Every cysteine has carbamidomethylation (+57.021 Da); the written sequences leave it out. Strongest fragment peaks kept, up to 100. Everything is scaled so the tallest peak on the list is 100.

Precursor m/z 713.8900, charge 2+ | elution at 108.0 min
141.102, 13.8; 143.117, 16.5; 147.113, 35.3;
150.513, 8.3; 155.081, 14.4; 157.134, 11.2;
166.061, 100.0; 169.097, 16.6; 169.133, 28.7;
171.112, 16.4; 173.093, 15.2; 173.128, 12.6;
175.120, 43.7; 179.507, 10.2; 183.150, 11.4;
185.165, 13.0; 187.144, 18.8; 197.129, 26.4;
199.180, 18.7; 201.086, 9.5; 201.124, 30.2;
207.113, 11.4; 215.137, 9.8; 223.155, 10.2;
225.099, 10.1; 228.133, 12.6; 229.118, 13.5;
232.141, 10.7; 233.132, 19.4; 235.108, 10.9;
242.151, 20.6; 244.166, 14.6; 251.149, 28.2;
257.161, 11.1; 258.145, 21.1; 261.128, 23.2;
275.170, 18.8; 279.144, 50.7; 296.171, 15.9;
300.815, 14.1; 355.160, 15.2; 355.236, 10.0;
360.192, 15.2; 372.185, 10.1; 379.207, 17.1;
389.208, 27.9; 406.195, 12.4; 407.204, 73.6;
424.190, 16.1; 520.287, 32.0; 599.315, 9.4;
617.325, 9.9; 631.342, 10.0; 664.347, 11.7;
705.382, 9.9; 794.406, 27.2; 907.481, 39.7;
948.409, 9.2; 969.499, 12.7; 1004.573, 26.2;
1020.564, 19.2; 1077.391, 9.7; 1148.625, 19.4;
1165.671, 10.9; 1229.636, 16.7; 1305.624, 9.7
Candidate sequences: {"[+27.9949]-HLQIIYEINQK": 0.90}
Mods: formylation on the N-terminus
Formula: C65H103N17O19
Theoretical neutral mass: 1425.7616 Da
Error: +2.7 ppm
Intensity explained: 47%
Bond coverage: 9 of 10
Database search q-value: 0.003
Protein match: Glycogen phosphorylase, liver form (Pygl, P09811)
Location: 400-410
Protein's organism: Rattus norvegicus
Residues the ladder does not order: E7-I8
Fragment annotation: y1+ 147.11 | b1+ 166.06 | internal IN 228.13 | internal LQ 242.15 | a2+ 251.15 | y2-H2O+ 257.16 | y2-NH3+ 258.15 | y2+ 275.17 | b2+ 279.14 | internal LQI 355.24 | y3-NH3+ 372.19 | a3+ 379.21 | y3+ 389.21 | internal IYE 406.20 | b3+ 407.20 | b4+ 520.29 | y5+ 631.34 | parent-NH3++ 705.38 | y6+ 794.41 | y7+ 907.48 | y8+ 1020.56 | y9+ 1148.63

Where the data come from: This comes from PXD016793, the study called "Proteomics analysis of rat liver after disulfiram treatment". Sample origin: Rattus norvegicus. Experimental condition: strain: Sprague-Dawley; material: liver; treatment: disulfiram; dose: 100 mg/kg body weight; medium: standard diet; time: 12 weeks. The sample was digested using trypsin. Spectra were acquired by HCD fragmentation; the instrument was Q Exactive.